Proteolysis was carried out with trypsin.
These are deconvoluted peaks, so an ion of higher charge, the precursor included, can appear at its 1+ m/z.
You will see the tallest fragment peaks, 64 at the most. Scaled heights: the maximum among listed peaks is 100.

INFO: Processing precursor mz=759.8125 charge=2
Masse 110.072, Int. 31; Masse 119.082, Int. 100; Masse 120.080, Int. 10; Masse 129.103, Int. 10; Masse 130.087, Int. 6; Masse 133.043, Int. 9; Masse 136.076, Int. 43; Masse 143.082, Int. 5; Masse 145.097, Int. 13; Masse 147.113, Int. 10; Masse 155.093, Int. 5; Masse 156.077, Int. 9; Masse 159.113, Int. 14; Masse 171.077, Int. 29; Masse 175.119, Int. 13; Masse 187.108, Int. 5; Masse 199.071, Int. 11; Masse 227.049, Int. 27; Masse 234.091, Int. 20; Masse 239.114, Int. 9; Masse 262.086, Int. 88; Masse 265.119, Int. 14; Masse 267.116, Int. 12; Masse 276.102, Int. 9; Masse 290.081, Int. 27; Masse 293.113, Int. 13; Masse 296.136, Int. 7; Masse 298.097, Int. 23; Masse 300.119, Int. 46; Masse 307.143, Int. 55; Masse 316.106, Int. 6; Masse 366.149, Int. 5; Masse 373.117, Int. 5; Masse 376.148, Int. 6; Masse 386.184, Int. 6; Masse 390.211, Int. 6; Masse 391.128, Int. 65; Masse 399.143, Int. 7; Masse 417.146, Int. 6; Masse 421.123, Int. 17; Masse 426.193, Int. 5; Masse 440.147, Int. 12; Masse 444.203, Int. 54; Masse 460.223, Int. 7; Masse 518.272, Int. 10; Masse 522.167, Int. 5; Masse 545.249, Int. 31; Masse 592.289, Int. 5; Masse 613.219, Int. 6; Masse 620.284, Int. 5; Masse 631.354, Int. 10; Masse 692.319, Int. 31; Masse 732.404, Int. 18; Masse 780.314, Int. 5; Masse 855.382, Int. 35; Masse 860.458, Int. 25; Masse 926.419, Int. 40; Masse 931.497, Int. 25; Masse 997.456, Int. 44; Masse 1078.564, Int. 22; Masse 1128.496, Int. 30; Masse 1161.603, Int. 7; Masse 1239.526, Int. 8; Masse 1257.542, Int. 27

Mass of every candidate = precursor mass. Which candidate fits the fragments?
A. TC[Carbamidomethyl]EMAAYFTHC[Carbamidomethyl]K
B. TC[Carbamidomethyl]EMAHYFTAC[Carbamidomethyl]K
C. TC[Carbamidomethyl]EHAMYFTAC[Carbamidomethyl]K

It is A, TC[Carbamidomethyl]EMAAYFTHC[Carbamidomethyl]K. b and y ions matched in the spectrum: 13 for A, 9 for B and 6 for C.

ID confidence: 99%
Peak annotations: 147.113 y1 +K; 307.143 y2 +C[Carbamidomethyl]; 444.203 y3 +H; 545.249 y4 +T; 692.319 y5 +F; 855.382 y6 +Y; 926.419 y7 +A; 997.456 y8 +A; 1128.496 y9 +M; 1257.542 y10 +E; 262.086 b2 +TC[Carbamidomethyl]; 391.128 b3 +E; 522.167 b4 +M; 129.103 y1-H2O; 130.087 y1-NH3; 426.193 y3-H2O; 1239.526 y10-H2O; 373.117 b3-H2O; 234.091 a2; 143.082 int. AA; 239.114 int. TH; 290.081 int. C[Carbamidomethyl]E; 298.097 int. HC[Carbamidomethyl]; 386.184 int. FTH; 399.143 int. THC[Carbamidomethyl]; 421.123 int. C[Carbamidomethyl]EM; 110.072 Imm-H; 120.080 Imm-F; 133.043 Imm-C(cam); 136.076 Imm-Y